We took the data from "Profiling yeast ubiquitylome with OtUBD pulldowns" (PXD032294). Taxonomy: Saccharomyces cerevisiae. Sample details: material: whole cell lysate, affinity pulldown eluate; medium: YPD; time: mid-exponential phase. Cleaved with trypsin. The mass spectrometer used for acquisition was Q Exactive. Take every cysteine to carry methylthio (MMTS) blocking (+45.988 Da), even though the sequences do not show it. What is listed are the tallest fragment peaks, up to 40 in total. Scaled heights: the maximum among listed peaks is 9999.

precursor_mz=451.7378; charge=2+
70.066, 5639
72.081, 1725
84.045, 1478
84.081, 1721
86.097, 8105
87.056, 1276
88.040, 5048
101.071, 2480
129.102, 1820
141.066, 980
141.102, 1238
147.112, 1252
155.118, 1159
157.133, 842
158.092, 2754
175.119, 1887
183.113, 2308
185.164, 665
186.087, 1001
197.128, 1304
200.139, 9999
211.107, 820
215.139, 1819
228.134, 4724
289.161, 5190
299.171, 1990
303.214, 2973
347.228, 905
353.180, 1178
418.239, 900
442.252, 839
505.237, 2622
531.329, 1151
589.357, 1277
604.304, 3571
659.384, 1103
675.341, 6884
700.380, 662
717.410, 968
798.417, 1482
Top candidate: NLAVTDNR
How sure: 0.99
Modified residues: none; Mass error: -0.8 ppm; Bonds covered: 5 of 7; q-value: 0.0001; Taxon: Saccharomyces cerevisiae; Observed mass: 901.461 Da
Annotation: Imm-V at 72.081, Imm-L/I at 86.097, a1 at 87.056, Imm-D at 88.040, y1-NH3 at 158.092, y1 at 175.119, a2 at 200.139, b2-NH3 at 211.107, b2 at 228.134, y2 at 289.161, b3 at 299.171, y4 at 505.237, y5 at 604.304, y6 at 675.341